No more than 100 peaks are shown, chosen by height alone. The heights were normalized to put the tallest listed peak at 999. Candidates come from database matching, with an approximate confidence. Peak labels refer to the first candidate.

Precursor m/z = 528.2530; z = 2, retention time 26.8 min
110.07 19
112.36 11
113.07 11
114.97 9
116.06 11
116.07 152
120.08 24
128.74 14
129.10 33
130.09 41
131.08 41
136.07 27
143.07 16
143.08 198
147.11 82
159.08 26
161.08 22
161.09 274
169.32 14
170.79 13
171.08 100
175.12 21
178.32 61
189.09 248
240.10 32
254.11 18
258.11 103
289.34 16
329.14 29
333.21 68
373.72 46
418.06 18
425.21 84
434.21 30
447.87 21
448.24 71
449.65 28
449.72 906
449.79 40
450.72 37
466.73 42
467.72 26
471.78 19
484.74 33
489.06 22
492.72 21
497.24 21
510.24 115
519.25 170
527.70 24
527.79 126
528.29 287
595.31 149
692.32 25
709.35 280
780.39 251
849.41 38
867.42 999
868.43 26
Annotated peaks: Imm-F (120.08) | y(1)-H2O (129.10) | y(1)-NH3 (130.09) | int SA-CO (131.08) | y(1) (147.11) | int SA (159.08) | a(2) (161.09) | b(2)-H2O (171.08) | b(2) (189.09) | b(3)-H2O (258.11) | b(4)-H2O (329.14) | y(3) (333.21) | y(8)-H2O^2+ (425.21) | y(8)^2+ (434.21) | y(4) (448.24) | y(9)^2+ (484.74) | p-H2O^2+ (519.25) | y(5) (595.31) | y(6)-NH3 (692.32) | y(6) (709.35) | y(7) (780.39) | y(8)-H2O (849.41) | y(8) (867.42) | y(8) 13C (868.43)
Matches:
1) STSANFDSVK (99%)
Molecular formula: C44H70N12O18
Calculated mass: 1054.4931 Da
Precursor mass error: -1.6 ppm
Bond coverage: 8 of 9
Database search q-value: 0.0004
Protein: Eukaryotic translation initiation factor 3 subunit A (TIF32, A0A511K8Y7)
Residues: 501-510
Organism: Rhodotorula toruloides
Measured neutral mass: 1054.491 Da

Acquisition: Species in the dataset: Yarrowia lipolytica and Rhodotorula toruloides. Sample details: strain: IFO0880; material: cells; method: label-free data-dependent acquisition, Orbitrap Fusion Lumos. Proteolytic enzyme: trypsin. Dissociation method: HCD.